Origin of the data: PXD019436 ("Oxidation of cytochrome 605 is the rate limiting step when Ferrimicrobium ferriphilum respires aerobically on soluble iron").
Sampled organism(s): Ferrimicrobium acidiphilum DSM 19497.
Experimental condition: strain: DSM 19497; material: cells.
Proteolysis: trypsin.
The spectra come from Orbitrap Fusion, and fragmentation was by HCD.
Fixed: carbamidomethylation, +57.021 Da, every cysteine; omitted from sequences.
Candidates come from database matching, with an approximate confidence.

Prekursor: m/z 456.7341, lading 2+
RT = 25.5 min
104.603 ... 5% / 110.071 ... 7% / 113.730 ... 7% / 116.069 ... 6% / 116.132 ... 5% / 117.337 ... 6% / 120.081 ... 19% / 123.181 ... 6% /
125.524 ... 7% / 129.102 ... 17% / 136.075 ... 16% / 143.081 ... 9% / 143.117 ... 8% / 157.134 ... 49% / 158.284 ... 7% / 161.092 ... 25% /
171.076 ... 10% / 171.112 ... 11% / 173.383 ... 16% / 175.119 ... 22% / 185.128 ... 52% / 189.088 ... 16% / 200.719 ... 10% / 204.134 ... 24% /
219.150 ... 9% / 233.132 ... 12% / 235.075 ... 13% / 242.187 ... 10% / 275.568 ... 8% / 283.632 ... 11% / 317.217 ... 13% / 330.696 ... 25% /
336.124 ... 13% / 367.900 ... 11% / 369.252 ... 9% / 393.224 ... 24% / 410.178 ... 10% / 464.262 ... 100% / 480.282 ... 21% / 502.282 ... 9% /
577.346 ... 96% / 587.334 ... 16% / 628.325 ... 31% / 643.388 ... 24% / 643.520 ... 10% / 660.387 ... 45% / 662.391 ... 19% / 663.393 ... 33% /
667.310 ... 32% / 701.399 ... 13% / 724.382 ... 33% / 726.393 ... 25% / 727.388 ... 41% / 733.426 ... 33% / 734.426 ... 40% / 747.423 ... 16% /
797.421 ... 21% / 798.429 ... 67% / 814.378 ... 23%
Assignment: TSM[Oxidation]IAAFR
Confidence in the match: very strong, 99%
PTMs: oxidation on M3 | Monoisotopic mass: 911.4535 Da | Precursor mass error: +0.2 ppm | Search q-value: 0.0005 | Protein: Cell division protein FtsZ (ftsZ, A0A0D8FTN2) | Residues: 174-181 | Taxon: Ferrimicrobium acidiphilum | Measured neutral mass: 911.454 Da | Order taken from the database: T1-S2, A6-F7
Interpreted peaks: [(120.08, "Imm-F"), (161.09, "a2"), (171.08, "b2-H2O"), (175.12, "y1"), (189.09, "b2"), (336.12, "b3"), (393.22, "y3"), (464.26, "y4"), (577.35, "y5"), (660.39, "y6-CH4SO"), (724.38, "y6")]